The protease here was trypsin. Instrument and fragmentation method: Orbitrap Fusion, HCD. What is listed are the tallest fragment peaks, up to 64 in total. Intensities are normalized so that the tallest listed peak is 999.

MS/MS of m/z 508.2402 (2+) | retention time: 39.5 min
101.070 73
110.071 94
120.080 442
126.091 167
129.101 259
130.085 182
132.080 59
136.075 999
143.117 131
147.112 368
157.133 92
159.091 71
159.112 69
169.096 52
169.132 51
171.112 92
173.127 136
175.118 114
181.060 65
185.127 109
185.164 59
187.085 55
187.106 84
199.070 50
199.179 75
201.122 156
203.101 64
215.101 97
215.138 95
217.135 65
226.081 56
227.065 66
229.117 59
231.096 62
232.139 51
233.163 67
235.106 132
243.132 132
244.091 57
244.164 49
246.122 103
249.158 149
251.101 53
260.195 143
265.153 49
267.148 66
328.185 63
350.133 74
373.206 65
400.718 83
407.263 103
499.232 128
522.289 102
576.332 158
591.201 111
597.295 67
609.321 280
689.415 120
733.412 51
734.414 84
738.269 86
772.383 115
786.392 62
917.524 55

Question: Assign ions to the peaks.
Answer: [(136.075, "Imm-Y"), (120.080, "Imm-F"), (147.112, "y1+"), (609.321, "y5+"), (129.101, "y1-H2O+"), (130.085, "y1-NH3+"), (260.195, "y2+"), (499.232, "prec-H2O++"), (772.383, "y6+"), (591.201, "b5-H2O+"), (407.263, "y3+"), (522.289, "y4+"), (738.269, "b6-H2O+"), (350.133, "internal-SDF"), (101.070, "a1+"), (227.065, "b2-NH3+"), (244.091, "b2+"), (226.081, "b2-H2O+"), (251.101, "internal-YS")]

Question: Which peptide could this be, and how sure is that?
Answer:
1) QDYSDFLK	0.99
Probably mixed in: VDIITGTLGK, 2+, precursor 508.80. Ions: b2+ 215.101, b3+ 328.185, y6+ 576.332, y7+ 689.415, y9+ 917.524